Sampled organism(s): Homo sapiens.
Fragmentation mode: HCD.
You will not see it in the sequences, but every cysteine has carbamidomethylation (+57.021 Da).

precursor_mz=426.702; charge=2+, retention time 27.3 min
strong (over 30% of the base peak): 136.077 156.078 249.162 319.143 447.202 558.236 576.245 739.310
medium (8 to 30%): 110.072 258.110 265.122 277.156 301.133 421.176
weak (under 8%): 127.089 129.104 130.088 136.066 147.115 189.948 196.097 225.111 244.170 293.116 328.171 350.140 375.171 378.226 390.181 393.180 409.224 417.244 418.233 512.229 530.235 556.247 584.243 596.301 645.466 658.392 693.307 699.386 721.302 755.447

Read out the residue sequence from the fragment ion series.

A precursor at m/z 426.702 with charge 2+ means a neutral mass of 851.389 Da.

y-ion ladder, read starting at the C-terminus, from H2O plus a proton (19.018):
y1 156.078: +137.060 = H
y2 319.143: +163.065 = Y
y3 390.181: +71.038 = A
y4 447.202: +57.021 = G
y5 576.245: +129.043 = E
y6 739.310: +163.065 = Y
Subtract the last y ion from the whole peptide (MH+): 113.09 = L/I

It matches IYEGAYH, which is 851.381 Da by calculation. These steps cannot tell L from I.

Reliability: 0.99
Fragment matches:
| m/z | ion |
|---|---|
| 156.08 | y1 |
| 319.14 | y2 |
| 390.18 | y3 |
| 447.20 | y4 |
| 576.25 | y5 |
| 739.31 | y6 |
| 277.16 | b2 |
| 301.13 | y2-H2O |
| 558.24 | y5-H2O |
| 721.30 | y6-H2O |
| 249.16 | a2 |
| 258.11 | int. EGA |
| 265.12 | int. YE-CO |
| 293.12 | int. YE |
| 350.14 | int. YEG |
| 421.18 | int. YEGA |
| 110.07 | imm(H) |
| 136.08 | imm(Y) |